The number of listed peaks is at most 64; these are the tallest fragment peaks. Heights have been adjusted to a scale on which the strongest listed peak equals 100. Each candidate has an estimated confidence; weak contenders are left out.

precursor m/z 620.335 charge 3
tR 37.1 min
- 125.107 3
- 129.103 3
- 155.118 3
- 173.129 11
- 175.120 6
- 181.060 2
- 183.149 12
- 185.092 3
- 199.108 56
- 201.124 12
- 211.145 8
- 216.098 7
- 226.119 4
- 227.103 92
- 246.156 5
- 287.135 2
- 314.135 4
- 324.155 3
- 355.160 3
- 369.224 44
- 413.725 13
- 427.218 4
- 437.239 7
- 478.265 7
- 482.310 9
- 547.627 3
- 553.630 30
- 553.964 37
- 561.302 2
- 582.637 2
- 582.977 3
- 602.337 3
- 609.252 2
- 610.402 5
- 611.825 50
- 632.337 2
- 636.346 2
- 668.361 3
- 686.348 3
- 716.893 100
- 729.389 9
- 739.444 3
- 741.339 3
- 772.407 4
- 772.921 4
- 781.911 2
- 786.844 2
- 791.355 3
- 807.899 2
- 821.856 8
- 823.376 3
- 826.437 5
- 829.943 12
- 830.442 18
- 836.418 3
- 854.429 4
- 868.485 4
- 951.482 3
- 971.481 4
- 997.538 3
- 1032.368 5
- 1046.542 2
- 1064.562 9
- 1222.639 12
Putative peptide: LSPEPLPQEEEKLPPR [99%]
PTMs: none
Chemical formula: C83H135N21O27
Theoretical neutral mass: 1857.9836 Da
Explained intensity: 81%
Cleavages seen: 12 of 15
Source protein: Amyloid beta precursor protein binding family B member 1 (APBB1, O00213)
Location: 346-361
Neutral mass: 1857.983 Da
Order not shown by the fragments: P3-E4, P7-Q8
What each peak is:
175.120 → y1
369.224 → y3
482.310 → y4
610.402 → y5
739.444 → y6
868.485 → y7
997.538 → y8
1222.639 → y10
611.825 → y10²⁺
668.361 → y11²⁺
716.893 → y12²⁺
829.943 → y14²⁺
553.630 → y14³⁺
582.637 → y15³⁺
201.124 → b2
427.218 → b4
772.407 → y13-H2O²⁺
173.129 → a2
183.149 → internal-PL-CO
185.092 → internal-SP
199.108 → internal-PE-CO
211.145 → internal-PL
226.119 → internal-PQ
227.103 → internal-PE
314.135 → internal-SPE
324.155 → internal-PEP
355.160 → internal-PQE
437.239 → internal-PEPL
741.339 → internal-PQEEEK
553.964 → y14³⁺+i
582.977 → y15³⁺+i
830.442 → y14²⁺+i

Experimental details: The origin of the sample is Homo sapiens. The fragmentation method was HCD.